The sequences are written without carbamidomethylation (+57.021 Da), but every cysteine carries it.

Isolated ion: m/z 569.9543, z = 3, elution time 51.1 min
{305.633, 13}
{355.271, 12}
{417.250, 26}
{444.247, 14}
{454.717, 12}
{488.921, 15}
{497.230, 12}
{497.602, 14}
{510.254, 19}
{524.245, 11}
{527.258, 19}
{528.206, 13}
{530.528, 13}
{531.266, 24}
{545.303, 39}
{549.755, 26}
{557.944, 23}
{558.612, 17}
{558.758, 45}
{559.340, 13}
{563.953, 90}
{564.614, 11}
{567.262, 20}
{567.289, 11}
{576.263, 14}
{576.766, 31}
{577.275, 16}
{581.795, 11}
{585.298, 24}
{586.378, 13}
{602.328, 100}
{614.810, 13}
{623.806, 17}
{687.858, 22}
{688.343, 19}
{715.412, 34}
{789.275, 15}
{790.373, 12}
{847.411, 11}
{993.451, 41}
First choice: SDLKLPEGELGQEIR with an aluminium ion in place of three protons (+23.958 Da); the site is not settled - uncertain
Neutral mass: 1706.841 Da
Interpreted peaks: 602.328 = y5, 563.953 = parent-H2O+++, 993.451 = b9, 545.303 = y4, 715.412 = y6, 417.250 = y3, 585.298 = y5-NH3, 687.858 = y12-H2O++, 567.262 = y10-H2O++, 688.343 = y12-NH3++, 623.806 = y11-H2O++, 576.263 = y10++, 444.247 = b4, 355.271 = internal-LKL, 497.230 = b9++

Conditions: Sample species: Adineta vaga. Bdelloid rotifer Adineta vaga was exposed to X-ray radiation and its soluble proteome was compared with non-irradiated animals at several times after irradiation. The aim was to find proteins induced by ionizing radiation, such as a horizontally acquired DNA ligase. Sample details: material: whole animal soluble protein extract. Digestion: trypsin. Recorded on timsTOF Pro.